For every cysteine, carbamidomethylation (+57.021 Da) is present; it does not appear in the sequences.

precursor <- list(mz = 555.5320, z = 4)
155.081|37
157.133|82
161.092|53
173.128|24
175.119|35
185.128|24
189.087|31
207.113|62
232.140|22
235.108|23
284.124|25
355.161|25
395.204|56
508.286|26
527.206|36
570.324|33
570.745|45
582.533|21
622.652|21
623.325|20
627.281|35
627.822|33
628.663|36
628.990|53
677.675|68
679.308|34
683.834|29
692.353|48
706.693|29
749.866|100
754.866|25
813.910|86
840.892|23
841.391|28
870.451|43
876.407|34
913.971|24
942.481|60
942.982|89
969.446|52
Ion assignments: 175.12: y_1 +R, 232.14: y_2 +G, 395.20: y_3 +Y, 508.29: y_4 +L, 870.45: y_7 +FTN, 570.32: y_9++ +RI, 627.82: y_10++ +D, 692.35: y_11++ +E, 749.87: y_12++ +D, 813.91: y_13++ +K, 913.97: y_15++ +SL, 942.48: y_16++ +G, 628.66: y_16+++, 677.68: y_17+++ +F, 706.69: y_18+++ +S, 189.09: b_2 +TS, 683.83: y_11-NH3++, 161.09: a_2, 207.11: int SF-CO, 235.11: int SF, 942.98: y_16++ iso1
Suggested sequence: TSFGSLKDEDRIFTNLYGR - 99%
Chemical formula: C98H151N27O32
Monoisotopic mass: 2218.1018 Da
Error: -1.3 ppm
Matched intensity: 60%
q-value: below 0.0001
Protein match: NADH dehydrogenase [ubiquinone] flavoprotein 1, mitochondrial (Ndufv1, Q91YT0)
Position in protein: 30-48
Precursor neutral mass: 2218.099 Da

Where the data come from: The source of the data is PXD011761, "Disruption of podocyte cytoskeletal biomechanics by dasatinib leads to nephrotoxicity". The sample was sourced from Mus musculus. Sample details: strain: conditionally immortalized mouse podocyte line; material: differentiated podocytes (cultured cells); treatment: dasatinib; dose: 2 µM; time: 1 h treatment; extract: phosphotyrosine immunoprecipitation, in-gel trypsin digest. The peptides result from digestion with trypsin. MS instrument: Q Exactive.